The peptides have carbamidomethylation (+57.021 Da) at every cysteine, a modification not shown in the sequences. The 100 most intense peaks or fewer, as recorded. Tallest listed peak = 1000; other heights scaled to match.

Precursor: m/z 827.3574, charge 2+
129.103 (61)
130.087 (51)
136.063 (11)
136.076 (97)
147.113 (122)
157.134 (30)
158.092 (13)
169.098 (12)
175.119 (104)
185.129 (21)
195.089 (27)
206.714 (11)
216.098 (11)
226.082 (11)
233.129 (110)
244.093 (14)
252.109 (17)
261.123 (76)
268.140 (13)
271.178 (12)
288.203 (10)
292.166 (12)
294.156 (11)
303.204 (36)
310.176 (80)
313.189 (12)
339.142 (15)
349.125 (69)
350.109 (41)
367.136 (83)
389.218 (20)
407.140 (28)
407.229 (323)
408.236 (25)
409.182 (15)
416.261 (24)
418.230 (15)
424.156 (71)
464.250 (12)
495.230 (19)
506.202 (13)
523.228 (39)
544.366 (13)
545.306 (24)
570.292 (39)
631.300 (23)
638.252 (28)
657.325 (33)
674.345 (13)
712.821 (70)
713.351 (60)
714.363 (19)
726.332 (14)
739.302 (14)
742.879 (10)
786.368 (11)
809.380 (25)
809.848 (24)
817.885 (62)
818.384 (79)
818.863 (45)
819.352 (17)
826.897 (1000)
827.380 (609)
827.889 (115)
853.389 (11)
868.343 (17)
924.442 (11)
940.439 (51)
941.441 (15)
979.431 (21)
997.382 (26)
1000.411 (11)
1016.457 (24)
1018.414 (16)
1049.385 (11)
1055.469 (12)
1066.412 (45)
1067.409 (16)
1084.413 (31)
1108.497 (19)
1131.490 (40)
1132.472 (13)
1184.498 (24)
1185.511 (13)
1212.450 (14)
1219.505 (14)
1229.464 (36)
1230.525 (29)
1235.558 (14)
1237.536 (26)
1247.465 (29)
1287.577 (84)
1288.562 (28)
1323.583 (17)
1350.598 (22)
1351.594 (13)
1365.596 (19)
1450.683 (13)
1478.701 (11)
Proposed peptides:
* DNHGVDTEESYPYK	99%
Modified residues: none
Elemental formula: C71H100N18O28
Matched intensity: 39%
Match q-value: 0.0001
Taxon: Caenorhabditis elegans
Matched peaks: 147.113 -> y1; 310.176 -> y2; 407.229 -> y3; 570.292 -> y4; 657.325 -> y5; 786.368 -> y6; 1016.457 -> y8; 1131.490 -> y9; 1287.577 -> y11; 712.821 -> y12^2+; 367.136 -> b3; 424.156 -> b4; 523.228 -> b5; 638.252 -> b6; 739.302 -> b7; 868.343 -> b8; 997.382 -> b9; 1084.413 -> b10; 129.103 -> y1-18; 130.087 -> y1-17; 292.166 -> y2-18; 389.218 -> y3-18; 349.125 -> b3-18; 350.109 -> b3-17; 506.202 -> b5-17; 1066.412 -> b10-18; 1229.464 -> b11-18; 339.142 -> a3; 495.230 -> a5; 195.089 -> int HG; 233.129 -> int YP-28; 252.109 -> int NH; 261.123 -> int YP; 294.156 -> int HGV; 409.182 -> int HGVD; 136.076 -> imm. Y; 408.236 -> y3 iso1; 1067.409 -> b10-18 iso1

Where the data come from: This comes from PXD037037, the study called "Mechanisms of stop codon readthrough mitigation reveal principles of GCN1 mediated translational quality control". The study's record names Caenorhabditis elegans and Homo sapiens. The peptides result from digestion with trypsin. Instrument: Q Exactive HF (fragmentation by HCD).